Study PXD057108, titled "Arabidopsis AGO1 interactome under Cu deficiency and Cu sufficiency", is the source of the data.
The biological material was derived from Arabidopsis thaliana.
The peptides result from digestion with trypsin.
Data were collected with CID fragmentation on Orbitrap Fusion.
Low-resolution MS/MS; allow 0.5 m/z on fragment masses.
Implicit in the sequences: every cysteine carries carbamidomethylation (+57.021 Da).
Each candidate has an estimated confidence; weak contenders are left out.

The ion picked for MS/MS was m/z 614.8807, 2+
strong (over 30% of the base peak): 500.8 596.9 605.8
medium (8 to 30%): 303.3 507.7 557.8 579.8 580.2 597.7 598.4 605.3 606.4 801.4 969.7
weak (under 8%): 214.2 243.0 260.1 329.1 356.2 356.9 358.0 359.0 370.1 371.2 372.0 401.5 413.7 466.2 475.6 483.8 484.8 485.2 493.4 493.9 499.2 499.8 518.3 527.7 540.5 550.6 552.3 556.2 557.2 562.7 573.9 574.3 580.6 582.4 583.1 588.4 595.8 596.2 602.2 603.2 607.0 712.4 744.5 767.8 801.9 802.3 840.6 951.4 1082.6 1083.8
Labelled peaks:
m/z 260.1: y_2 +IK
m/z 744.5: y_6
m/z 485.2: b_4
m/z 712.4: b_6 +KV
m/z 969.7: b_8 +KE
m/z 1082.6: b_9 +I
m/z 371.2: y_3-H2O
m/z 598.4: y_5-H2O
m/z 596.2: b_5-NH3
m/z 605.8: prec-H2O²⁺
m/z 1083.8: b_9 M+1
What it could be:
1. LEELKVKEIK 0.99
Calculated monoisotopic mass: 1227.7438 Da
Precursor error: +2.4 ppm
Backbone bonds with an ion: 4 of 9
Species: Arabidopsis thaliana
Measured neutral mass: 1227.747 Da
Order not fixed by the main ion series: L1-L4, K5-V6, K7-E8